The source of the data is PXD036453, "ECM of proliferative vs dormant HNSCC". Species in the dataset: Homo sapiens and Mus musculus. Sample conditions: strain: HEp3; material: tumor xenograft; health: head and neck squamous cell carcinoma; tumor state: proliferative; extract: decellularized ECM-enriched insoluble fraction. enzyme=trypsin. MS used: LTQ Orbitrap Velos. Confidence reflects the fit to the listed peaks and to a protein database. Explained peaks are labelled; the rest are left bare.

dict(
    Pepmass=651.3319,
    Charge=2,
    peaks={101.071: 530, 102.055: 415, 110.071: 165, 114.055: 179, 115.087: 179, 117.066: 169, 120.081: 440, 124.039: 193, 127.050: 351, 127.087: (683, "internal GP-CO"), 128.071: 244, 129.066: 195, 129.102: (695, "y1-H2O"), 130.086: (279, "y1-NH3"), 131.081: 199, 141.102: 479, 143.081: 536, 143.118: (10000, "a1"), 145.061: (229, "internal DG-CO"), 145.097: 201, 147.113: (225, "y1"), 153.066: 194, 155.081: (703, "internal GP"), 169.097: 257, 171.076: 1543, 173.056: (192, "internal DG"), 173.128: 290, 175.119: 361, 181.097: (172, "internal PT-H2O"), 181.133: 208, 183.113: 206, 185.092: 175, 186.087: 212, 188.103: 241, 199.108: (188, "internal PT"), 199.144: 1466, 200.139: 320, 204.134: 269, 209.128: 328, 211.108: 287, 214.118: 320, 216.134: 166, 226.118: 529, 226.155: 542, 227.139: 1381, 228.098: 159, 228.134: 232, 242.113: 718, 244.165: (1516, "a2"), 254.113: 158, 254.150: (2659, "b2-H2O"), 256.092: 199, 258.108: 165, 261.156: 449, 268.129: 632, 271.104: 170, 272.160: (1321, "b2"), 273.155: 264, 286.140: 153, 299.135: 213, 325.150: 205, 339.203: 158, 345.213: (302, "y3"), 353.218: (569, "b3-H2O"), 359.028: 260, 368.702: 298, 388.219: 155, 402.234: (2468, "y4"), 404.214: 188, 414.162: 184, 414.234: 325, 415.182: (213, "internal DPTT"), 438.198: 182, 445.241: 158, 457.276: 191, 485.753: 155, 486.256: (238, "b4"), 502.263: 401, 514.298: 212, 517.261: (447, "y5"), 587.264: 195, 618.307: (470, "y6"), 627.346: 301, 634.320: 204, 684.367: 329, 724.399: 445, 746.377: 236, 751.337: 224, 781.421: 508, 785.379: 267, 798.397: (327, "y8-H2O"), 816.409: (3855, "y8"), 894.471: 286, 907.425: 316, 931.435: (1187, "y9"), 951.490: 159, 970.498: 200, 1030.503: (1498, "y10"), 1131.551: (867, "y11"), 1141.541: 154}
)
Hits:
  [Carbamidomethyl]-ITVDPTTDGPTK: 0.70
  [Carbamidomethyl]-ITVDPTTDGTPK: 0.15
The peaks leave doubt about the order of one residue pair.
Observed mass: 1300.649 Da